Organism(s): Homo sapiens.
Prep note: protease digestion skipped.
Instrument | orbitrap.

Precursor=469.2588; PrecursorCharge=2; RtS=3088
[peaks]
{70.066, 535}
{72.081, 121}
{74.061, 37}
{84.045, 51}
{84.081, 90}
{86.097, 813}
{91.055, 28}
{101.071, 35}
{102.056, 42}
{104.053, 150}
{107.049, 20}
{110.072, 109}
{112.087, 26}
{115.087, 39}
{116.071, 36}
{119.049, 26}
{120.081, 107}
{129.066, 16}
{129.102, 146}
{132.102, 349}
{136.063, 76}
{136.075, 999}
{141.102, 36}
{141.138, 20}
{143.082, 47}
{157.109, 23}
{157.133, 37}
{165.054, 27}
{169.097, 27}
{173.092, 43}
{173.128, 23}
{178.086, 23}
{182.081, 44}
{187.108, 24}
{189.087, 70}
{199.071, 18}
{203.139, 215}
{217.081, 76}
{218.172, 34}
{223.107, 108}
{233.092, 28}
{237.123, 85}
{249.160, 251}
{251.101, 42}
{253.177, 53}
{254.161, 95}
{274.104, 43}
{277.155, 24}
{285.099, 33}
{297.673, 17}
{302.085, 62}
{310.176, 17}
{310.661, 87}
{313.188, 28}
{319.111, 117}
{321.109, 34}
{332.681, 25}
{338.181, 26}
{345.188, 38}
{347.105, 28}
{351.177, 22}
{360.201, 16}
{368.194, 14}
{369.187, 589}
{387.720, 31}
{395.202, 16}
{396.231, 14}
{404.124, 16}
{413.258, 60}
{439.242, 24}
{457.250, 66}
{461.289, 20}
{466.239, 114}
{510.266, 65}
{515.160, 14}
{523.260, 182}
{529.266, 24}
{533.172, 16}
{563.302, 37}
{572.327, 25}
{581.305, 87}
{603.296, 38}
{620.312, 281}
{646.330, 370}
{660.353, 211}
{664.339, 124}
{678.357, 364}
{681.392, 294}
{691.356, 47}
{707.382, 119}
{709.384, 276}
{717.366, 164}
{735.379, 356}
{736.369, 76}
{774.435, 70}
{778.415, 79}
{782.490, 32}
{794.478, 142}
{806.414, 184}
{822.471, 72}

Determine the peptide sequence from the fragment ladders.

The precursor at m/z 469.2588, charge 2+, has a neutral mass of 936.503 Da.

b ladder as read from the N-terminus, with a proton (1.007) as the base:
b2 254.161: +253.154 = a gap that could be P + R
b3 369.187: +115.026 = D
b4 466.239: +97.052 = P
b5 563.302: +97.063 = P
b6 664.339: +101.037 = T
b7 735.379: +71.040 = A
b8 806.414: +71.035 = A
How far from the last b ion to MH+ minus water? 113.09 = L/I

Combined: (253.154 Da)DPPTAAL. These steps give only the mass of each gap. Leu and Ile weigh the same, so both are written L.

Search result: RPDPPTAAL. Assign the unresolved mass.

- RP: calculated 253.154, observed 253.154
Its calculated mass is 936.503 Da, and the precursor gives 936.503.

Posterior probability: 99%
Annotation: imm P (70.066), imm T (74.061), imm L/I (86.097), imm R-NH3 (112.087), y1 (132.102), y2 (203.139), b2 (254.161), b3-H2O (351.177), b7²⁺ (368.194), b3 (369.187), b8-NH3²⁺ (395.202), b4 (466.239), b5 (563.302), b6-H2O (646.330), b6 (664.339), a7 (707.382), b7-H2O (717.366), b7 (735.379), a8 (778.415), b8 (806.414)